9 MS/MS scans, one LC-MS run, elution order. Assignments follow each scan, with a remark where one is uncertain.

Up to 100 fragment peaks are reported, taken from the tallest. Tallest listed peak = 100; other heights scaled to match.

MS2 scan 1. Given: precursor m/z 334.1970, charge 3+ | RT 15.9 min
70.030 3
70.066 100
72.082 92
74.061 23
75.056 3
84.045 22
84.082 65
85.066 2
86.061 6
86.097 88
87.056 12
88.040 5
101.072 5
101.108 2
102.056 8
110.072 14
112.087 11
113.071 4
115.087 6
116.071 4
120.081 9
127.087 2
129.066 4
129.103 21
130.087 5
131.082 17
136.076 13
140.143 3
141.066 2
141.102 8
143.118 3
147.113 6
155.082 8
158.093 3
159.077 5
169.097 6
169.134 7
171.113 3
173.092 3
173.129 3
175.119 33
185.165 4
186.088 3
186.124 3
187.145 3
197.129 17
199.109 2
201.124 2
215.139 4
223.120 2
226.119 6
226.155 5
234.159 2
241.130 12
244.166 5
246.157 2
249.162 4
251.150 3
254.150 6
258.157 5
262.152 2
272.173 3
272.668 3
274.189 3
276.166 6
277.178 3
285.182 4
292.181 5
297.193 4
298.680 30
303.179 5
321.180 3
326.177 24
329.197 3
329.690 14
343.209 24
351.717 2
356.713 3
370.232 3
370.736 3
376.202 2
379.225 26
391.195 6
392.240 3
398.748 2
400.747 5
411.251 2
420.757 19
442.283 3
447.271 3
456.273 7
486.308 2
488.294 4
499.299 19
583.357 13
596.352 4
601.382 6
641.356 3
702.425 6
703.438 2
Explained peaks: 175.119 [y1 +R]; 276.166 [y2 +T]; 486.308 [y4 +PL]; 583.357 [y5 +P]; 292.181 [y5^2]; 370.232 [y6^2 +R]; 420.757 [y7^2 +T]; 456.273 [y8^2 +A]; 159.077 [b2 +SA]; 158.093 [y1-17]; 258.157 [y2-18]; 186.124 [y3-18^2]; 447.271 [y8-18^2]; 141.066 [b2-18]; 131.082 [a2]; 70.066 [Imm-P]; 74.061 [Imm-T]; 86.097 [Imm-L/I]; 112.087 [Imm-R-17]; 370.736 [y6^2 13C]
Top hit: SATRPPLTR at M+2
Estimated confidence: probable, 95%

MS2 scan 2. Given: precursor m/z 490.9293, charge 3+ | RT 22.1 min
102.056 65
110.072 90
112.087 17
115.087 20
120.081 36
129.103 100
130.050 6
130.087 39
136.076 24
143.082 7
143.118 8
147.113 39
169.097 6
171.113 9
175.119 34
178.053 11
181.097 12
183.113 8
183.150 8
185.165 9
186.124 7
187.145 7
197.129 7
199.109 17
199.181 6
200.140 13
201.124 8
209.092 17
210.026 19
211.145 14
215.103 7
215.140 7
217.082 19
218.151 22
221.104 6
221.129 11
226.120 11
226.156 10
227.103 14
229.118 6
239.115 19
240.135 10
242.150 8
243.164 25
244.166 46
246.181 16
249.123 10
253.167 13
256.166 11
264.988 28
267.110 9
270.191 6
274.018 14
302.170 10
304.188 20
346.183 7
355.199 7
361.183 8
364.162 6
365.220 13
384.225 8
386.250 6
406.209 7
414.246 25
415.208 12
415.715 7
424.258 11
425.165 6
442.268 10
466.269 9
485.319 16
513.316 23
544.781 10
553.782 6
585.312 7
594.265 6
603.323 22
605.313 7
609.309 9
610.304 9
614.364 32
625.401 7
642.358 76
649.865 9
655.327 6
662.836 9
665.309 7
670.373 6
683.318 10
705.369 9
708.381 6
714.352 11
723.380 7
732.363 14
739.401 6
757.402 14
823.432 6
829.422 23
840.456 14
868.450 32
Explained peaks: 147.113 [y1 +K]; 218.151 [y2 +A]; 365.220 [y3 +F]; 183.113 [y3^2]; 466.269 [y4 +T]; 603.323 [y5 +H]; 302.170 [y5^2]; 732.363 [y6 +E]; 829.422 [y7 +P]; 415.208 [y7^2]; 270.191 [b2 +LR]; 414.246 [b4 +GS]; 513.316 [b5 +V]; 642.358 [b6 +Q(deam)]; 739.401 [b7 +P]; 868.450 [b8 +E]; 553.782 [b10^2 +HT]; 662.836 [b12^2 +FA]; 129.103 [y1-18]; 130.087 [y1-17]; 200.140 [y2-18]; 201.124 [y2-17]; 585.312 [y5-18]; 714.352 [y6-18]; 406.209 [y7-18^2]; 253.167 [b2-17]; 544.781 [b10-18^2]; 386.250 [a4]; 485.319 [a5]; 614.364 [a6]; 840.456 [a8]; 364.162 [internal PEH]; 683.318 [internal PEHTFA]; 102.056 [Imm-E]; 110.072 [Imm-H]; 112.087 [Imm-R-17]; 120.081 [Imm-F]
Top hit: LRGSVQ(deam)PEHTFAK
Estimated confidence: secure, 99%

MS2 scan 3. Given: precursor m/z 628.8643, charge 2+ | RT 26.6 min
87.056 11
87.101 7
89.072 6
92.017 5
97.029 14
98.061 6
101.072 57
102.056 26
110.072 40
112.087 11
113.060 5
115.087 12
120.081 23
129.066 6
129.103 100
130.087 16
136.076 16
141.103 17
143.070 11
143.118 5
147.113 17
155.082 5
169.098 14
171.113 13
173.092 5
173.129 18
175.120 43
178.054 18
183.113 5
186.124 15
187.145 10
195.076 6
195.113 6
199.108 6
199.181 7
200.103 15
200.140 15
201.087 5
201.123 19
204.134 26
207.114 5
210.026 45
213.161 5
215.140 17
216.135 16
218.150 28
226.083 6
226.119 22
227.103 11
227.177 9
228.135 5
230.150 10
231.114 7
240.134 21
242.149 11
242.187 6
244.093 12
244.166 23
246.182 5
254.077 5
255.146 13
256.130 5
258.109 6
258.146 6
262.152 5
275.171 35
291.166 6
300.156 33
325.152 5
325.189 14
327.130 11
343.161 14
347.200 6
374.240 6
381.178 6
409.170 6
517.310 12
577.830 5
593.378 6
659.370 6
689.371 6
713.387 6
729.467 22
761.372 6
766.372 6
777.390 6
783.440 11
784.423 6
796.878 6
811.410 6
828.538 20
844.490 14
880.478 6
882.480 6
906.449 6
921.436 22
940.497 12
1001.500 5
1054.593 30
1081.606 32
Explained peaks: 147.113 [y1 +K]; 218.150 [y2 +A]; 659.370 [y6]; 844.490 [y7 +K(cam)]; 171.113 [b2 +LG]; 300.156 [b3 +E]; 713.387 [b6 +LK(cam)D]; 129.103 [y1-18]; 130.087 [y1-17]; 200.140 [y2-18]; 201.123 [y2-17]; 291.166 [b5-17^2]; 143.118 [a2]; 101.072 [Imm-Q]; 102.056 [Imm-E]
Top hit: LGELK(cam)DQVVAK
Estimated confidence: uncertain, 40%

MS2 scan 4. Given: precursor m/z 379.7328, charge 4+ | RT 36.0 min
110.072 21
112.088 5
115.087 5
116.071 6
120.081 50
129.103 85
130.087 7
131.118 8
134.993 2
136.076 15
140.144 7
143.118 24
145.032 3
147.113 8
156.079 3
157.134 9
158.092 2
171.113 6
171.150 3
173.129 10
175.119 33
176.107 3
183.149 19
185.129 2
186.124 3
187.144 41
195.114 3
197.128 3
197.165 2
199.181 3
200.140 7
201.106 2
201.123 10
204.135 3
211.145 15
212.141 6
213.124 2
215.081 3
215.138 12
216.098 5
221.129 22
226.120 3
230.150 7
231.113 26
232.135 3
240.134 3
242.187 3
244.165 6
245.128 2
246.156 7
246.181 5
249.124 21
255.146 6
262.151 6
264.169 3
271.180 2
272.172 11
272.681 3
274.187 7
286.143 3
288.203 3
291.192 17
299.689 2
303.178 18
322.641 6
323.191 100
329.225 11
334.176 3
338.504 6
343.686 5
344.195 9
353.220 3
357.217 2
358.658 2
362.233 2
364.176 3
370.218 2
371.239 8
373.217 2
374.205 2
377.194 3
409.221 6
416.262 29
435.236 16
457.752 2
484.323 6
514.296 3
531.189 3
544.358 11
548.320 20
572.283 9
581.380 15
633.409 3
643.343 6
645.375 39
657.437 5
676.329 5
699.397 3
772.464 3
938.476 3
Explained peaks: 175.119 [y1 +R]; 246.156 [y2 +A]; 303.178 [y3 +G]; 416.262 [y4 +L]; 544.358 [y5 +K]; 272.681 [y5^2]; 657.437 [y6 +I]; 329.225 [y6^2]; 772.464 [y7 +D]; 215.138 [b2 +TL]; 158.092 [y1-17]; 264.169 [y5-17^2]; 197.128 [b2-18]; 187.144 [a2]; 112.088 [Imm-R-17]
Top hit: TLTKQGLDIKLGAR at M+2
Estimated confidence: secure, 98%

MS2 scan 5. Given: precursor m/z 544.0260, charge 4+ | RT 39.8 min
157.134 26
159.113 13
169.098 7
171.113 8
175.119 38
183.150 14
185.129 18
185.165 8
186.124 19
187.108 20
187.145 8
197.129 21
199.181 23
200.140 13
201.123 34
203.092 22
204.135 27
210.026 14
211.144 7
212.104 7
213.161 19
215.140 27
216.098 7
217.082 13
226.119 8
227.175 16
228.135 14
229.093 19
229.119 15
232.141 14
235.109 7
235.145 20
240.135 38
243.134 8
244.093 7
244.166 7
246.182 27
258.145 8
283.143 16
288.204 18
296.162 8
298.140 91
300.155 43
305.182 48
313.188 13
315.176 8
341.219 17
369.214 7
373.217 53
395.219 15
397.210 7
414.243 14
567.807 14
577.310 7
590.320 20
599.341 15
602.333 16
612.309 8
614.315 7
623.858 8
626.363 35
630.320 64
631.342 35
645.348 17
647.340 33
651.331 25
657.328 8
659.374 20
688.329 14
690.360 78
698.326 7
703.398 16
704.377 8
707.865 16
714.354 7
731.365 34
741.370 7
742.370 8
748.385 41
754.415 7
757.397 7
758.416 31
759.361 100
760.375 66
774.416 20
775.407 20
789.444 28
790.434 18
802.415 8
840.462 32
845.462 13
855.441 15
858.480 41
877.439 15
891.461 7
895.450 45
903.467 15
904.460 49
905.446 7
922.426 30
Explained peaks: 204.135 [y2 +GK]; 305.182 [y3 +T]; 647.340 [y7]; 748.385 [y8 +T]; 895.450 [y9 +F]; 707.865 [y13^2]; 315.176 [b3 +ASR]; 414.243 [b4 +V]; 630.320 [b6 +SE]; 759.361 [b7 +E]; 922.426 [b8 +Y]; 657.328 [b18^3]; 186.124 [y2-18]; 187.108 [y2-17]; 258.145 [y6-17^2]; 731.365 [y8-17]; 877.439 [y9-18]; 612.309 [b6-18]; 228.135 [internal GAV]; 244.093 [internal N(deam)GA]
Top hit: ASRVSEEYVEKFTN(deam)GAVTGK
Estimated confidence: probable, 85%

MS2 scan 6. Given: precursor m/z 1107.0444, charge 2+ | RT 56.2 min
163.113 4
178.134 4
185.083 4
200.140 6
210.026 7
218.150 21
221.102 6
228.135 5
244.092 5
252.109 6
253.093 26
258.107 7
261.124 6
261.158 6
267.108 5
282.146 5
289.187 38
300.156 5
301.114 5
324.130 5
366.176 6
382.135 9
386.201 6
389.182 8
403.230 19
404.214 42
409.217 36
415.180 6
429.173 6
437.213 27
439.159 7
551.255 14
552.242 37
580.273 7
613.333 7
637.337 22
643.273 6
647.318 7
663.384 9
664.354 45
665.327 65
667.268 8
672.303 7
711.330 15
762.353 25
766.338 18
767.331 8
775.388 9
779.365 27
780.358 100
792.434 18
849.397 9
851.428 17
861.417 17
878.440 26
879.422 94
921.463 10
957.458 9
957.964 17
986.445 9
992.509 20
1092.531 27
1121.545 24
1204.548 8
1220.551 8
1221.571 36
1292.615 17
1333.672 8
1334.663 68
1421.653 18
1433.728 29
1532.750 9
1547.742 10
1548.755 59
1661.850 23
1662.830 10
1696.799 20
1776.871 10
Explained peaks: 1433.728 [y12]; 1548.755 [y13 +D]; 1661.850 [y14 +L]; 1776.871 [y15 +N(deam)]; 957.458 [y16^2 +H]; 300.156 [b3 +EAV]; 437.213 [b4 +H]; 552.242 [b5 +N(deam)]; 665.327 [b6 +L]; 780.358 [b7 +D]; 282.146 [b3-18]; 647.318 [b6-18]; 366.176 [internal HN(deam)L]; 386.201 [internal QGVT]; 957.964 [y16^2 13C]
Top hit: EAVHN(deam)LDPQGVTRYGDERR
Estimated confidence: uncertain, 45%

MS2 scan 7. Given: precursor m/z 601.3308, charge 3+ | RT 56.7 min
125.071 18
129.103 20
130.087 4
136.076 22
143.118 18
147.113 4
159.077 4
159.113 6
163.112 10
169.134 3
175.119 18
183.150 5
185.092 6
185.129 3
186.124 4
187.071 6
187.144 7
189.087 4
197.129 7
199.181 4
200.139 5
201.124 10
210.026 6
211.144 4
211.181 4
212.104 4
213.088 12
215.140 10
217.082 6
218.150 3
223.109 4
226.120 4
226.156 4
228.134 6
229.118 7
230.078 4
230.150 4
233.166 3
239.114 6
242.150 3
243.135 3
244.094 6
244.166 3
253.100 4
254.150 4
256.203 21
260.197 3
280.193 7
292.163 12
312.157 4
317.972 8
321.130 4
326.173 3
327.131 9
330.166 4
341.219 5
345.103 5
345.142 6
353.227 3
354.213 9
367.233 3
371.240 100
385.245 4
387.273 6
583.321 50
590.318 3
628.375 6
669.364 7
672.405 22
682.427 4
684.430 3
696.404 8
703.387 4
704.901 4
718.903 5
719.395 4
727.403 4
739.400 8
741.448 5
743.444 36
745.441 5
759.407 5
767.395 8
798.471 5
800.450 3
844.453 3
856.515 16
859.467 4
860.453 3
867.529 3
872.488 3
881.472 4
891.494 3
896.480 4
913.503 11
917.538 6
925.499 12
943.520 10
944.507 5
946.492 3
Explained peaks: 175.119 [y1 +R]; 371.240 [y3 +PV]; 186.124 [y3^2]; 583.321 [y5 +PD]; 292.163 [y5^2]; 696.404 [y6 +I]; 859.467 [y7 +Y]; 946.492 [y8 +S]; 628.375 [b5]; 741.448 [b6 +L]; 943.520 [b8 +DS]; 353.227 [y3-18]; 354.213 [y3-17]; 925.499 [b8-18]; 312.157 [internal DPV]; 326.173 [internal IPD]; 330.166 [internal TLD]; 136.076 [Imm-Y]
Top hit: KLVE(cam)TLDSYIPDPVR
Estimated confidence: uncertain, 50%
Other possibilities: K(cam)LVETLDSYIPDPVR, outside chance, 15%; KLVETLD(cam)SYIPDPVR, outside chance, 5%
The fragments leave the site open.

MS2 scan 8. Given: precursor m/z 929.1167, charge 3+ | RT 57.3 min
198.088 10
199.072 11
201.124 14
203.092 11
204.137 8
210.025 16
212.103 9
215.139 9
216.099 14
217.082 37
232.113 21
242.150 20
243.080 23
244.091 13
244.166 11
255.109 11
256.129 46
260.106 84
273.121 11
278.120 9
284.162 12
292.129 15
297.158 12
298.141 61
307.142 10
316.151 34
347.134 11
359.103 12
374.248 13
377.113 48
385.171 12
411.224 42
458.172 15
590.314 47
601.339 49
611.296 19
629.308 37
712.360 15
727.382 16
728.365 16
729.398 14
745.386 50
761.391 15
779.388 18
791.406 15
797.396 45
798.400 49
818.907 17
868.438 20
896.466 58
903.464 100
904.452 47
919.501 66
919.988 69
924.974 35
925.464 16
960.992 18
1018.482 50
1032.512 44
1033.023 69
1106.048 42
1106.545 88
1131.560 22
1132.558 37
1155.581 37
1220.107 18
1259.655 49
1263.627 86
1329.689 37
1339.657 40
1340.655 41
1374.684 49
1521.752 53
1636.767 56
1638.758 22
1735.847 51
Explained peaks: 374.248 [y3 +KAR]; 745.386 [y6 +P(ox)EE]; 903.464 [y8 +SA]; 1018.482 [y9 +D]; 1131.560 [y10 +I]; 1259.655 [y11 +K]; 1374.684 [y12 +D]; 1521.752 [y13 +F]; 761.391 [y13^2]; 1636.767 [y14 +D]; 818.907 [y14^2]; 1735.847 [y15 +V]; 868.438 [y15^2]; 924.974 [y16^2 +I]; 1032.512 [y19^2 +GSA]; 1106.048 [y20^2 +F]; 1155.581 [y21^2 +V]; 1220.107 [y22^2 +E]; 1263.627 [y23^2 +S]; 260.106 [b2 +VC(cam)]; 347.134 [b3 +S]; 727.382 [y6-18]; 728.365 [y6-17]; 798.400 [y7-18]; 458.172 [b4-18]; 232.113 [a2]; 198.088 [internal GSA-18]; 199.072 [internal SE-18]; 216.099 [internal GSA]; 217.082 [internal SE]; 292.129 [internal FGS]; 298.141 [internal SEV-18]; 316.151 [internal SEV]; 359.103 [internal C(cam)SE-18]; 377.113 [internal C(cam)SE]; 1033.023 [y19^2 13C]; 1106.545 [y20^2 13C]
Top hit: VC(cam)SEVFGSAIVDFDKIDSAP(ox)EEKAR
Estimated confidence: favoured, 70%

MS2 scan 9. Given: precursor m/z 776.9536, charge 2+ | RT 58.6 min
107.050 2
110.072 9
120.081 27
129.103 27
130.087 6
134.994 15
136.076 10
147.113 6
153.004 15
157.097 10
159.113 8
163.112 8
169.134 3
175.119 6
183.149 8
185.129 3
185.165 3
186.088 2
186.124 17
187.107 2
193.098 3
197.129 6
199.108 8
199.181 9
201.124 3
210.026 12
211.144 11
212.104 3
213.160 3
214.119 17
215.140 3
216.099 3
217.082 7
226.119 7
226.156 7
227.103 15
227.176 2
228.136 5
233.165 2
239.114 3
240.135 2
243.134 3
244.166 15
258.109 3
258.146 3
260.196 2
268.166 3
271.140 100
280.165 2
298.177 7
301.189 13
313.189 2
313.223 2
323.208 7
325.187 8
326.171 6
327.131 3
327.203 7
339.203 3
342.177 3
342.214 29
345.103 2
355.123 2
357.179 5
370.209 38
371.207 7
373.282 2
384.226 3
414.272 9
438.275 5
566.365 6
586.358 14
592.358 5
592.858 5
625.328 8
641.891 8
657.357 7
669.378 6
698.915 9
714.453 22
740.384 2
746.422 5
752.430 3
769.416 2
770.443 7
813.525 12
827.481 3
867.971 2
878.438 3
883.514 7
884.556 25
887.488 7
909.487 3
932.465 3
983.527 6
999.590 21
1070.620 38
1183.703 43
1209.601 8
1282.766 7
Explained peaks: 147.113 [y1 +K]; 244.166 [y2 +P]; 301.189 [y3 +G]; 414.272 [y4 +L]; 586.358 [y6 +AT]; 714.453 [y7 +K]; 813.525 [y8 +V]; 884.556 [y9 +A]; 999.590 [y10 +D]; 1070.620 [y11 +A]; 1183.703 [y12 +L]; 592.358 [y12^2]; 1282.766 [y13 +V]; 641.891 [y13^2]; 698.915 [y14^2 +N]; 157.097 [b2 +GV]; 271.140 [b3 +N]; 370.209 [b4 +V]; 740.384 [b8]; 130.087 [y1-17]; 226.156 [y2-18]; 129.103 [a2]; 342.214 [a4]; 185.129 [internal LA]; 185.165 [internal VL-28]; 186.124 [internal VN-28]; 197.129 [internal TL-18]; 213.160 [internal VL]; 214.119 [internal VN]; 215.140 [internal TL]; 258.109 [internal ADA]; 268.166 [internal LGP]; 313.189 [internal VNV]; 327.203 [internal NVL]; 357.179 [internal ADAV]; 592.858 [y12^2 13C]
Top hit: GVNVLADAVKATLGPK
Estimated confidence: secure, 99%

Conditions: Protein digestion was performed with trypsin. The measurements used Q Exactive HF as the mass spectrometer and HCD for fragmentation.